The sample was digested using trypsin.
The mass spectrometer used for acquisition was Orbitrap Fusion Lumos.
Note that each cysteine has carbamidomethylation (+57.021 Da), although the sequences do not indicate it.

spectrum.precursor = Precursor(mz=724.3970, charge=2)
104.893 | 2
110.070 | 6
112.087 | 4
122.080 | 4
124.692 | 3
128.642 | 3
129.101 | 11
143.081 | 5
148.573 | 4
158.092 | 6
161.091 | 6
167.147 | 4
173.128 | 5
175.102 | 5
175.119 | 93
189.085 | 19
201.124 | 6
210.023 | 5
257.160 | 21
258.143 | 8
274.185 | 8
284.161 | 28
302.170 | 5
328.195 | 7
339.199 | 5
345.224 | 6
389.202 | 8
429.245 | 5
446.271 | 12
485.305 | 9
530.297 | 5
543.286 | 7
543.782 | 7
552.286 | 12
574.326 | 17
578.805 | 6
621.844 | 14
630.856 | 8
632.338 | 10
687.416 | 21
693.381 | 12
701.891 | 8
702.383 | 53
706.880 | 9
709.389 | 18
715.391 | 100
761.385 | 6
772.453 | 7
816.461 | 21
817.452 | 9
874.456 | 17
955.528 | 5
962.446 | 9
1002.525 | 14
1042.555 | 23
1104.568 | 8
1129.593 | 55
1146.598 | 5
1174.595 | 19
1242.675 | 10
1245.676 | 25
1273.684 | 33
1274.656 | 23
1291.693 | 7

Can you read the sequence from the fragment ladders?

Charge 2+ and m/z 724.3970 put the neutral mass of the precursor at 1446.779 Da.

y series from the C-terminal end, starting value H2O + H+ (19.018):
y1 175.119: +156.101 = R
y2 274.185: +99.066 = V
y3 345.224: +71.039 = A
y4 446.271: +101.047 = T
y5 574.326: +128.055 = Q
y6 687.416: +113.090 = L/I
y7 816.461: +129.045 = E
From the last y ion up to MH+: 631.33 = a gap of unknown composition

b series, read from the N-terminus, starting from a proton (1.007):
b2 189.085: +188.078 = perhaps G + M, or S + T (order unknown)
b3 302.170: +113.085 = L/I
b4 389.202: +87.032 = S
b6 632.338: +243.136 = perhaps D + K, or R + S (order unknown)
b7 761.385: +129.047 = E
b8 874.456: +113.071 = L/I
b9 1002.525: +128.069 = Q
b11 1174.595: +172.070 = perhaps A + T (order unknown)
Subtract the last b ion from the whole peptide (MH+, less water): 255.18 = perhaps R + V (order unknown)

From these steps alone: (188.078 Da)LS(243.136 Da)ELQTAVR. I and L are not distinguished.

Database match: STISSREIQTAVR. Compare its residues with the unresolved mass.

- ST: calculated 188.080, observed 188.078
- SR: calculated 243.133, observed 243.136
Total: 1446.779 Da calculated, 1446.779 Da from the precursor.

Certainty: 99%
Fragment assignments: 175.119 (y1), 274.185 (y2), 345.224 (y3), 446.271 (y4), 574.326 (y5), 687.416 (y6), 816.461 (y7), 530.297 (y9++), 189.085 (b2), 302.170 (b3), 389.202 (b4), 632.338 (b6), 761.385 (b7), 874.456 (b8), 1002.525 (b9), 552.286 (b10++), 1174.595 (b11), 1273.684 (b12), 158.092 (y1-NH3), 257.160 (y2-NH3), 328.195 (y3-NH3), 429.245 (y4-NH3), 955.528 (y8-NH3), 1042.555 (y9-NH3), 1129.593 (y10-NH3), 1242.675 (y11-NH3), 621.844 (y11-NH3++), 284.161 (b3-H2O), 543.286 (b10-H2O++), 543.782 (b10-NH3++), 578.805 (b11-H2O++), 161.091 (a2), 1245.676 (a12), 715.391 (precursor-H2O++), 173.128 (internal IS-CO), 201.124 (internal IS), 112.087 (R-NH3 immonium)